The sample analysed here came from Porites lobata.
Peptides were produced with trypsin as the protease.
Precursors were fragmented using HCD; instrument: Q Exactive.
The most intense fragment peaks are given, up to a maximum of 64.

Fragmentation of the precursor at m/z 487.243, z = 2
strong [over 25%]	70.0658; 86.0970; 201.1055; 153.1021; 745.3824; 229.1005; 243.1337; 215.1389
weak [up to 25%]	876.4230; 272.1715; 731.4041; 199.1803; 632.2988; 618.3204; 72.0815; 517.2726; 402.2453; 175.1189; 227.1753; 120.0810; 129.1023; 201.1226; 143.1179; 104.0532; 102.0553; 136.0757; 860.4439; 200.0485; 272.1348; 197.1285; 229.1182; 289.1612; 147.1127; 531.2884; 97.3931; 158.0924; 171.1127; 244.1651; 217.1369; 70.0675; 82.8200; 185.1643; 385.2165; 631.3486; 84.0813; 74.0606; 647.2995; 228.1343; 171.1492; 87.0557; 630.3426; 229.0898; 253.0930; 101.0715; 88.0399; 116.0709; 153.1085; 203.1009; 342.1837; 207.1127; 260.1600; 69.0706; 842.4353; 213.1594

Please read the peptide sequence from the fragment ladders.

With a charge of 2+, the precursor at m/z 487.243 amounts to 972.471 Da as a neutral molecule.

We read the y series from the C-terminus, starting from water plus a proton (19.018):
y1 175.1189: +156.1011 = R
y2 289.1612: +114.0423 = N
y3 402.2453: +113.0841 = L/I
y4 517.2726: +115.0273 = D
y5 632.2988: +115.0262 = D
y6 745.3824: +113.0836 = L/I
y7 876.4230: +131.0406 = M
From the end of the y ladder to the whole peptide (MH+): 97.06 = P

b ions, from the N-terminus, starting at a proton (1.007):
b2 229.1005: +228.0932 = a mass that would fit D + L/I, or E + V, or M + P, or N + N
b3 342.1837: +113.0832 = L/I

The peptide that matches is PMLDDLNR, with a calculated mass of 972.470 Da. The masses do not tell L from I, so that choice is not read from the ladders.

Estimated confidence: near certain, 99%
Peak annotations: imm P 70.0658, imm L/I 86.0970, a2 201.1055, y6 745.3824, b2 229.1005, y7 876.4230, y5 632.2988, y4 517.2726, y3 402.2453, y1 175.1189, int. LD-CO 201.1226, imm M 104.0532, y2-NH3 272.1348, int. LD 229.1182, y2 289.1612, y1-NH3 158.0924, y3-NH3 385.2165, int. LN 228.1343, imm N 87.0557, imm D 88.0399, b3 342.1837